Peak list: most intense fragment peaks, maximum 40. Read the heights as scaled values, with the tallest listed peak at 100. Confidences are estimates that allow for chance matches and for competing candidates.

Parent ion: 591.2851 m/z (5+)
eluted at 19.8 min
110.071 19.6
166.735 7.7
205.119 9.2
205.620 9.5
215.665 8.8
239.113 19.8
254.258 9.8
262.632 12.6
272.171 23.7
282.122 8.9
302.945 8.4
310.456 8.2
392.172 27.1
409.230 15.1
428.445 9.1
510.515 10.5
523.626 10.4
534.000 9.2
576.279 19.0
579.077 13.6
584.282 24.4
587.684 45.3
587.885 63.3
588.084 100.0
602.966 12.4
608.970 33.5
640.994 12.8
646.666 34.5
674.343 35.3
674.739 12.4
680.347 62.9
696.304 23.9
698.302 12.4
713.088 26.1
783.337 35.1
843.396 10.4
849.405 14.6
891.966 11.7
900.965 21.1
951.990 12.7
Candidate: HTVDQTRPGAFERETVITMSGDDHPR
Estimated confidence: probable
Mods: none | Molecular formula: C123H194N40O43S | Precursor mass error: -1.8 ppm | Bond coverage: 9 of 25 | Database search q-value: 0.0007 | Species: Homo sapiens | Precursor neutral mass: 2951.389 Da | Residues the ladder does not order: H1-T2, V3-V16, G21-D22, P25-R26
Peak identities: 588.084 -> precursor-NH3⁵⁺ iso1; 587.885 -> precursor-NH3⁵⁺; 680.347 -> b18³⁺; 587.684 -> precursor-H2O⁵⁺; 783.337 -> y7; 646.666 -> b17³⁺; 608.970 -> b16³⁺; 392.172 -> y7²⁺; 696.304 -> y6; 272.171 -> y2; 239.113 -> b2; 110.071 -> immonium H; 409.230 -> y3; 262.632 -> y4²⁺; 205.119 -> y3²⁺

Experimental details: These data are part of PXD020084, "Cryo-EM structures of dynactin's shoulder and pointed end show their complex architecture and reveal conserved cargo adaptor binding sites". Organism: Homo sapiens. Sample details: run type: fraction series; material: purified dynactin complex from brain; treatment: BS3 crosslinking; dose: 1.5 mM BS3; time: 2 hours crosslinking at 4 °C; extract: peptide size exclusion crosslink enrichment; fraction: SEC fraction 9. Protein digestion was performed with trypsin. These spectra were measured on Orbitrap Fusion Lumos.